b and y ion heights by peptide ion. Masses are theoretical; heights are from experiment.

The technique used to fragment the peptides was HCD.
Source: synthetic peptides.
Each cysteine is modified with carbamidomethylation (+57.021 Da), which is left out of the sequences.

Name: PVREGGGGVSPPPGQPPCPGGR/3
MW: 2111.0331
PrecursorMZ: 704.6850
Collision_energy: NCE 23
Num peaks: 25
370.679 21 y7²⁺
386.215 3 y4
405.217 2 b9²⁺
448.733 7 b10²⁺
497.259 12 b11²⁺
511.745 2 y10²⁺
545.786 8 b12²⁺
560.272 11 y11²⁺
608.798 100 y12²⁺
622.823 2 b14²⁺
643.298 3 y6
652.314 14 y13²⁺
653.337 2 b7
686.852 23 b15²⁺
710.358 1 b8
735.378 2 b16²⁺
740.351 28 y7
809.426 11 b9
863.920 2 b18²⁺
896.458 45 b10
925.431 2 y9
1022.484 12 y10
1119.536 12 y11
1216.589 3 y12
1372.697 8 b15

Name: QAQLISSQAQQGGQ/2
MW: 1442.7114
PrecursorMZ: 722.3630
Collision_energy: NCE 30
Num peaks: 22
147.076 100 y1
200.103 29 b2
204.098 47 y2
261.119 55 y3
328.162 78 b3
389.178 78 y4
441.246 79 b4
517.237 24 y5
554.330 49 b5
588.274 26 y6
641.362 12 b6
716.332 8 y7
728.394 10 b7
803.364 9 y8
856.452 11 b8
890.396 19 y9
927.489 14 b9
1003.480 5 y10
1055.548 9 b10
1116.564 1 y11
1183.607 5 b11
1240.628 2 b12

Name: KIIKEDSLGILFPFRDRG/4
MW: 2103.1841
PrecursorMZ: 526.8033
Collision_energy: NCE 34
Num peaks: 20
232.140 6 y2
242.186 5 b2
355.270 5 b3
364.221 3 b6²⁺
374.198 5 y6²⁺
407.737 1 b7²⁺
447.733 12 y7²⁺
504.275 35 y8²⁺
560.817 14 y9²⁺
583.981 12 y15³⁺
589.327 100 y10²⁺
621.676 6 y16³⁺
645.870 11 y11²⁺
659.370 5 y17³⁺
689.385 11 y12²⁺
746.899 6 y13²⁺
747.390 6 y6
811.420 11 y14²⁺
814.467 2 b7
875.468 6 y15²⁺

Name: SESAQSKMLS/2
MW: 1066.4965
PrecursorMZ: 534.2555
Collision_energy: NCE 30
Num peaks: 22
106.050 29 y1
217.082 100 b2
219.134 25 y2
304.114 25 b3
347.184 8 y6²⁺
350.174 2 y3
359.672 5 b7²⁺
375.151 6 b4
425.192 7 b8²⁺
426.218 5 y8²⁺
478.269 11 y4
481.734 3 b9²⁺
490.740 2 y9²⁺
503.210 9 b5
565.301 36 y5
590.242 6 b6
693.360 23 y6
718.337 22 b7
764.397 20 y7
849.377 75 b8
851.429 57 y8
962.461 16 b9

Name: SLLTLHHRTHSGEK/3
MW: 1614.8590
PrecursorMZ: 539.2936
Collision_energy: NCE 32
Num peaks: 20
147.113 5 y1
201.123 28 b2
314.207 4 b3
333.177 3 y3
407.712 3 y7²⁺
415.255 2 b4
420.209 5 y4
476.241 7 y8²⁺
544.771 24 y9²⁺
557.268 2 y5
601.313 17 y10²⁺
651.837 63 y11²⁺
658.315 3 y6
670.863 1 b12²⁺
708.379 100 y12²⁺
735.384 6 b13²⁺
764.921 3 y13²⁺
814.417 5 y7
951.476 9 y8
1088.534 1 y9

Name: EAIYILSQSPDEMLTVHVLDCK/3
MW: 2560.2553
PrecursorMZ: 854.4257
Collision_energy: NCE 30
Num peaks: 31
147.113 8 y1
201.087 100 b2
307.143 93 y2
314.171 100 b3
422.170 29 y3
477.234 75 b4
535.254 45 y4
590.318 29 b5
634.323 28 y5
672.836 9 y11²⁺
703.403 5 b6
730.350 4 y12²⁺
771.382 71 y6
778.876 79 y13²⁺
790.435 10 b7
822.392 83 y14²⁺
870.450 20 y7
886.421 13 y15²⁺
929.937 63 y16²⁺
964.477 3 b17²⁺
971.498 52 y8
986.479 62 y17²⁺
1043.021 20 y18²⁺
1084.582 33 y9
1124.553 12 y19²⁺
1215.622 23 y10
1216.614 8 y21²⁺
1344.665 9 y11
1459.692 9 y12
1556.745 47 y13
1643.777 16 y14

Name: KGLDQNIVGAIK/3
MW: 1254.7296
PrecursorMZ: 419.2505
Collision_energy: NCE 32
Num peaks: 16
147.113 37 y1
186.124 3 b2
244.166 2 y5²⁺
260.197 28 y2
271.650 2 b5²⁺
299.208 15 b3
328.672 3 b6²⁺
331.234 10 y3
388.255 98 y4
414.235 30 b4
487.324 100 y5
542.293 24 b5
600.408 9 y6
656.336 56 b6
714.451 3 y7
769.420 11 b7

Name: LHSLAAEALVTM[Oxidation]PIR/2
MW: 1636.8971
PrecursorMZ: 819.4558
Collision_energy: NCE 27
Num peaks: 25
175.119 5 y1
251.150 100 b2
338.182 31 b3
385.256 14 y3
451.266 11 b4
522.303 25 b5
532.291 9 y4
593.341 22 b6
633.339 20 y5
694.384 3 y13²⁺
722.383 16 b7
732.407 19 y6
762.914 30 y14²⁺
793.420 17 b8
845.491 18 y7
906.504 15 b9
916.528 26 y8
1005.573 12 b10
1045.571 29 y9
1106.620 4 b11
1116.608 42 y10
1187.645 37 y11
1253.656 5 b12
1300.729 21 y12
1387.761 75 y13

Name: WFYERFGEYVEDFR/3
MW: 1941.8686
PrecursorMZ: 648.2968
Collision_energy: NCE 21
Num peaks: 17
322.187 18 y2
333.166 2 y5²⁺
334.155 18 b2
414.698 6 y6²⁺
558.251 2 b8²⁺
566.257 19 y4
626.261 2 b4
639.783 8 b9²⁺
659.315 3 y10²⁺
665.325 6 y5
689.317 3 b10²⁺
723.836 10 y11²⁺
805.368 100 y12²⁺
811.352 6 b12²⁺
828.389 5 y6
878.902 37 y13²⁺
1115.495 3 b8

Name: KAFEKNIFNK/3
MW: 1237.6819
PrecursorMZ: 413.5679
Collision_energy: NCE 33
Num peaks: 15
147.113 49 y1
200.139 37 b2
261.156 97 y2
347.208 11 b3
359.698 3 b6²⁺
382.227 6 y6²⁺
408.224 100 y3
476.250 17 b4
520.282 11 y8²⁺
521.308 31 y4
555.801 11 y9²⁺
604.345 17 b5
635.351 23 y5
763.446 11 y6
892.489 9 y7

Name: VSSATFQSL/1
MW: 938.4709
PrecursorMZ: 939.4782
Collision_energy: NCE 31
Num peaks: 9
132.102 71 y1
187.108 57 b2
219.134 33 y2
274.140 38 b3
347.193 100 y3
446.225 79 b5
593.293 48 b6
721.352 45 b7
808.384 36 b8

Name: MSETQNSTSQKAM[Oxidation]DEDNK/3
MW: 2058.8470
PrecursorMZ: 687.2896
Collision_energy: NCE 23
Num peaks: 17
219.080 26 b2
261.156 13 y2
348.122 6 b3
449.170 10 b4
505.225 3 y4
577.229 3 b5
591.259 10 y10²⁺
641.783 10 y11²⁺
685.299 16 y12²⁺
742.320 29 y13²⁺
778.304 3 b7
806.349 26 y14²⁺
838.325 3 y7
856.873 58 y15²⁺
900.357 6 b16²⁺
921.395 65 y16²⁺
964.911 100 y17²⁺

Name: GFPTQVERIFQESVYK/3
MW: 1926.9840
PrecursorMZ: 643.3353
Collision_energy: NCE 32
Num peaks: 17
147.113 20 y1
205.097 17 b2
310.176 41 y2
409.245 4 y3
496.277 12 y4
585.319 1 y9²⁺
625.319 7 y5
649.841 30 y10²⁺
699.375 38 y11²⁺
753.378 3 y6
763.404 60 y12²⁺
809.915 2 b14²⁺
813.928 81 y13²⁺
862.454 100 y14²⁺
900.446 6 y7
1013.530 2 y8
1298.674 5 y10